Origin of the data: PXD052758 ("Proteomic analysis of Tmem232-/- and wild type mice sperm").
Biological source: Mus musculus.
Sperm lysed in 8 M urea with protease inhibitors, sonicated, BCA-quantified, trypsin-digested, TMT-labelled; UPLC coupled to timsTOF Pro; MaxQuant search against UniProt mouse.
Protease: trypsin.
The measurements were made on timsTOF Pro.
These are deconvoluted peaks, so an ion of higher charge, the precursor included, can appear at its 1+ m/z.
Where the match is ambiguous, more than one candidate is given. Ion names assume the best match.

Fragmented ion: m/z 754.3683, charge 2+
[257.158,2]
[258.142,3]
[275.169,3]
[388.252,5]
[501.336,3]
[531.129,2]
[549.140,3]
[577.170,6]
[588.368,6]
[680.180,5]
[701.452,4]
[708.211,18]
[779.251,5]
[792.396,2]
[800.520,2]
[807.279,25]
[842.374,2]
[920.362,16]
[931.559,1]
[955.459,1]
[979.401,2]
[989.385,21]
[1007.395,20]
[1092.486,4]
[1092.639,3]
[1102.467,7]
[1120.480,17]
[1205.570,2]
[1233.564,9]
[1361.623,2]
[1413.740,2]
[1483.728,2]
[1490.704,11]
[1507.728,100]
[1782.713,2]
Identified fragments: 275.169 is y2 +QK, 388.252 is y3 +I, 501.336 is y4 +L, 588.368 is y5 +S, 701.452 is y6 +L, 800.520 is y7 +V, 931.559 is y8 +M, 577.170 is b5, 708.211 is b6 +M, 807.279 is b7 +V, 920.362 is b8 +L, 1007.395 is b9 +S, 1120.480 is b10 +L, 1233.564 is b11 +I, 1361.623 is b12 +Q, 257.158 is y2-H2O, 258.142 is y2-NH3, 989.385 is b9-H2O, 1102.467 is b10-H2O, 979.401 is a9, 1092.486 is a10, 1205.570 is a11, 1507.728 is prec
Proposed sequence: M(ox)DMS(-h2o)NMVLSLIQK
Conf.: 30%
Could also be: MD(-h2o)M(ox)SNMVLSLIQK (30%); M(ox)D(-h2o)MSNMVLSLIQK (25%)
The doubt is over which residue is modified.
Observed mass: 1506.722 Da